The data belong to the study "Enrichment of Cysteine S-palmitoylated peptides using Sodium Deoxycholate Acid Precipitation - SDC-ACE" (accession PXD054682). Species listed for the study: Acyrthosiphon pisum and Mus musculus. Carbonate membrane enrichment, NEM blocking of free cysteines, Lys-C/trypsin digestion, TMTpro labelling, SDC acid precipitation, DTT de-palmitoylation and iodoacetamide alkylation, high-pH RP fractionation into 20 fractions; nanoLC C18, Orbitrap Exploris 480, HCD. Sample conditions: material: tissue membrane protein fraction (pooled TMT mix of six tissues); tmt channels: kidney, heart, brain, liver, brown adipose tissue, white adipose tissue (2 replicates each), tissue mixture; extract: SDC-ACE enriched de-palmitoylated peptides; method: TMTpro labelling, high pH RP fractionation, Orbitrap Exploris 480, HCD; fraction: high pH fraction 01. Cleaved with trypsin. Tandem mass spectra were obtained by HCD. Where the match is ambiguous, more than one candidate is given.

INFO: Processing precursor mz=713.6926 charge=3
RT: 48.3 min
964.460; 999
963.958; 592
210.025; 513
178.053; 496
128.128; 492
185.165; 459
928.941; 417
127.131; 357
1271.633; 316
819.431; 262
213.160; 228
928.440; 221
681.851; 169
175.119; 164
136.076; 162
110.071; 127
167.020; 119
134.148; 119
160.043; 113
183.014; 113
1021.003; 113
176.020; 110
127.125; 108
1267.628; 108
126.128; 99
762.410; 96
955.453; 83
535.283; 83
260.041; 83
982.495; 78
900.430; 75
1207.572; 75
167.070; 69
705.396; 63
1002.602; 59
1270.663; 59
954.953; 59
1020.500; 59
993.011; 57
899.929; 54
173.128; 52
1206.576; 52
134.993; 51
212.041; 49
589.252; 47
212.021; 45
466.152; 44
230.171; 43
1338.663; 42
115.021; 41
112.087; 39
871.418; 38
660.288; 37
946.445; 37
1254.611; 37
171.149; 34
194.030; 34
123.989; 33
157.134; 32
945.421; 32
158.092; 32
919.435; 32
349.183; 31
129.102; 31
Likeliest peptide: VLAGGSC(cam)RAPSTYGGGLSVSSR (99%)
Modified residues: carbamidomethylation on C7
Monoisotopic mass: 2138.0539 Da
Precursor mass error: +1.0 ppm
Intensity explained: 51%
Cleavages seen: 14 of 21
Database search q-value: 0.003
Species: Homo sapiens
Neutral mass: 2138.056 Da
Specificity: one end was not made by the enzyme
Order not fixed by the main ion series: S6-R8, P10-T12, G16-L17, S18-V19
Ion assignments: 175.119: y1 +R, 349.183: y3 +SS, 535.283: y5 +SV, 705.396: y7 +GL, 762.410: y8 +G, 819.431: y9 +G, 982.495: y10 +Y, 1267.628: y13 +PST, 1338.663: y14 +A, 871.418: y17++ +SC(cam)R, 899.929: y18++ +G, 928.440: y19++ +G, 963.958: y20++ +A, 1020.500: y21++ +L, 213.160: b2 +VL, 158.092: y1-NH3, 919.435: y19-H2O++, 954.953: y20-H2O++, 955.453: y20-NH3++, 185.165: a2, 112.087: imm. R-NH3, 136.076: imm. Y, 900.430: y18++ isotope, 928.941: y19++ isotope, 964.460: y20++ isotope, 1021.003: y21++ isotope